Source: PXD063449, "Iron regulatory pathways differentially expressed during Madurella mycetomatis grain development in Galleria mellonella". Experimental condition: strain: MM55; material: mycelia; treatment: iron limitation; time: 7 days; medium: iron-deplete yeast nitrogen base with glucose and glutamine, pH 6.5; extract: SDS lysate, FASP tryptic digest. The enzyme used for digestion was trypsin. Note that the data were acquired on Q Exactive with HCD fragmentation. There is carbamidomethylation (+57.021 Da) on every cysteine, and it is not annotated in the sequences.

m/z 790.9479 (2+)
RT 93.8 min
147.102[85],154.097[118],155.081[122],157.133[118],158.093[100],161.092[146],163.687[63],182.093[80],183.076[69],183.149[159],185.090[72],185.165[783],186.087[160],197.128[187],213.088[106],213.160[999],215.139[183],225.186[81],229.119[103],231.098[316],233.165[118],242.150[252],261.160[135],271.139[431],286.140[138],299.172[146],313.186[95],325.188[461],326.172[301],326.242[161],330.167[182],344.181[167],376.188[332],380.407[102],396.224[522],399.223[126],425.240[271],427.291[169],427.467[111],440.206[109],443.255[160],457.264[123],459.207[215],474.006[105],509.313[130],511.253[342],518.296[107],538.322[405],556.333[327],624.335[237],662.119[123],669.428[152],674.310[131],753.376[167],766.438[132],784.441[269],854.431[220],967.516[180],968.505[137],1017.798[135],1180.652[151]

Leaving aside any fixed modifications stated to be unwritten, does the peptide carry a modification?
Modifications to report: none.

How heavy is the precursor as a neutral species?
Take the m/z, subtract 1.00728, multiply what remains by 2, and you get 1579.881 Da.

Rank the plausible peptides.
1) VLITEIDPINALQAA (prob. 0.99)

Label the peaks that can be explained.
b2: 213.160
a2: 185.165
int. PINA: 396.224
int. PIN: 325.188
y3-H2O: 271.139
b5-H2O: 538.322
b5: 556.333
int. IDP: 326.172
b7: 784.441
int. TEID: 459.207
b4: 427.291
int. ITE: 344.181
b3: 326.242
int. INA: 299.172
y2: 161.092
b7-H2O: 766.438
int. LITE: 457.264
int. ALQ: 313.186

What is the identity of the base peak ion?
m/z 213.160 is b2: the first 2 residues (VL), charge 1+.

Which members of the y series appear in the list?
y2.

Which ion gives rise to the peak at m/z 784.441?
m/z 784.441 represents b7, namely the first 7 residues (VLITEID), charge 1+.

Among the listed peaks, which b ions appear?
b2, b3, b4, b5 and b7.